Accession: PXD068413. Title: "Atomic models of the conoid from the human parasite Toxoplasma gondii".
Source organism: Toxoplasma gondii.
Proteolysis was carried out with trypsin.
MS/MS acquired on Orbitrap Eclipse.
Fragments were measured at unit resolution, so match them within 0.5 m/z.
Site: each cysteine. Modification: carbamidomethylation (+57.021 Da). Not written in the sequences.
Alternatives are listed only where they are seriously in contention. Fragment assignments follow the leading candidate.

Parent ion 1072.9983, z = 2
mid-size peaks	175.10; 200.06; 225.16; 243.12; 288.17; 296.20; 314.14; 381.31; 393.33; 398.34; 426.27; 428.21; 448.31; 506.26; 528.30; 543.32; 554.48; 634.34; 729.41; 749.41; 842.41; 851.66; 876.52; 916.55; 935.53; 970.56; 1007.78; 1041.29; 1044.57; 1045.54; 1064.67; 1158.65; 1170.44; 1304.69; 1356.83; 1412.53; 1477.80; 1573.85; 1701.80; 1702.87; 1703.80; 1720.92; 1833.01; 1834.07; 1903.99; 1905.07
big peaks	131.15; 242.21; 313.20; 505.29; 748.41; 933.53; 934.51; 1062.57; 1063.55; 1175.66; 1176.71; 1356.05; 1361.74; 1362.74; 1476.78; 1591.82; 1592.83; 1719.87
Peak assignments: 175.10 [y1 +R], 288.17 [y2 +L], 448.31 [y3 +C], 505.29 [y4 +G], 634.34 [y5 +E], 748.41 [y6 +N], 876.52 [y7 +Q], 933.53 [y8 +G], 1062.57 [y9 +E], 1175.66 [y10 +L], 1304.69 [y11 +E], 1361.74 [y12 +G], 1476.78 [y13 +D], 1591.82 [y14 +D], 1719.87 [y15 +Q], 1833.01 [y16 +L], 1903.99 [y17 +A], 242.21 [b2 +LQ], 313.20 [b3 +A], 426.27 [b4 +L], 554.48 [b5 +Q], 970.56 [b9], 916.55 [y8-NH3], 1044.57 [y9-H2O], 1158.65 [y10-NH3], 1573.85 [y14-H2O], 1701.80 [y15-H2O], 1702.87 [y15-NH3], 851.66 [y15-H2O++], 1007.78 [y18-H2O++], 225.16 [b2-NH3], 296.20 [b3-NH3], 398.34 [a4], 506.26 [y4 M+1], 749.41 [y6 M+1], 934.51 [y8 M+1], 1063.55 [y9 M+1], 1176.71 [y10 M+1], 1362.74 [y12 M+1], 1477.80 [y13 M+1], 1592.83 [y14 M+1], 1703.80 [y15-NH3 M+1], 1720.92 [y15 M+1], 1834.07 [y16 M+1], 1905.07 [y17 M+1]
Best hit: LQALQDDGELEGQNEGCLR
Estimated confidence: 0.99
Elemental formula: C86H141N27O35S | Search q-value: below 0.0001 | Protein match: Uncharacterized protein (TGME49_234270, S8GEH3) | Position in protein: 808-826 | Organism: Toxoplasma gondii | Measured neutral mass: 2143.982 Da | Stretches of unproven order: L1-Q2